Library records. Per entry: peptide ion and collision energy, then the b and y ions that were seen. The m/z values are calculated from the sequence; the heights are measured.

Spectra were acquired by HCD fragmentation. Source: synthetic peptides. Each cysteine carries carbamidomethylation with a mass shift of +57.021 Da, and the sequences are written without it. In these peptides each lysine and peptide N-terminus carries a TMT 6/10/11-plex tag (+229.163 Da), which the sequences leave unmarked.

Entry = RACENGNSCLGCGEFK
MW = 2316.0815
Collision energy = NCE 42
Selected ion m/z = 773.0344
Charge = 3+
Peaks
193.639 [4] = b1(2+)
309.173 [4] = b3(2+)
373.694 [13] = b4(2+)
376.276 [100] = y1
386.271 [15] = b1
430.716 [16] = b5(2+)
457.308 [6] = b2
459.227 [23] = b6(2+)
516.248 [75] = b7(2+)
523.344 [84] = y2
559.764 [29] = b8(2+)
639.779 [22] = b9(2+)
652.387 [17] = y3
696.322 [5] = b10(2+)
709.408 [59] = y4
724.832 [7] = b11(2+)
746.382 [11] = b4
860.425 [10] = b5
869.439 [17] = y5
917.446 [10] = b6
926.460 [41] = y6
1031.489 [11] = b7
1039.544 [8] = y7
1118.521 [7] = b8
1278.552 [3] = b9

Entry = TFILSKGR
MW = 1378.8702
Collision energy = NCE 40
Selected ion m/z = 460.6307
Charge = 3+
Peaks
175.119 [40] = y1
232.140 [9] = y2
295.203 [4] = y3(2+)
331.218 [45] = b1
338.719 [5] = y4(2+)
395.261 [8] = y5(2+)
451.803 [10] = y6(2+)
478.286 [100] = b2
525.337 [23] = y7(2+)
574.876 [7] = b6(2+)
591.370 [64] = b3
676.430 [16] = y4
704.454 [19] = b4
789.514 [20] = y5
791.486 [8] = b5
902.598 [10] = y6

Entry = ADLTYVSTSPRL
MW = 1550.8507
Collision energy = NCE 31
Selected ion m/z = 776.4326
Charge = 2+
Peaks
288.203 [1] = y2
301.207 [25] = b1
385.256 [16] = y3
416.234 [100] = b2
472.288 [8] = y4
529.318 [23] = b3
573.336 [5] = y5
630.366 [23] = b4
660.367 [17] = y6
710.885 [41] = b11(2+)
759.436 [17] = y7
793.429 [32] = b5
892.498 [26] = b6
922.499 [16] = y8
979.530 [10] = b7
1023.547 [24] = y9
1080.578 [6] = b8
1136.631 [39] = y10
1167.609 [12] = b9
1251.658 [15] = y11

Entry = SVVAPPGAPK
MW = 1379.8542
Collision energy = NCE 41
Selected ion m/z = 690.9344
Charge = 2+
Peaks
317.202 [60] = b1
349.724 [5] = y5(2+)
376.276 [12] = y1
398.250 [13] = y6(2+)
416.271 [81] = b2
473.328 [100] = y2
515.339 [82] = b3
544.366 [9] = y3
586.376 [50] = b4
601.387 [18] = y4
683.429 [2] = b5
698.440 [40] = y5
795.493 [45] = y6
837.503 [2] = b7
866.530 [5] = y7
908.540 [2] = b8

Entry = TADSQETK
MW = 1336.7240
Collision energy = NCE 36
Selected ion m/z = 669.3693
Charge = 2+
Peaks
331.218 [29] = b1
376.276 [33] = y1
402.255 [15] = b2
477.323 [44] = y2
517.282 [97] = b3
604.314 [7] = b4
606.366 [14] = y3
732.373 [13] = b5
734.425 [13] = y4
821.457 [100] = y5
861.415 [38] = b6
936.484 [25] = y6
962.463 [14] = b7
1007.521 [29] = y7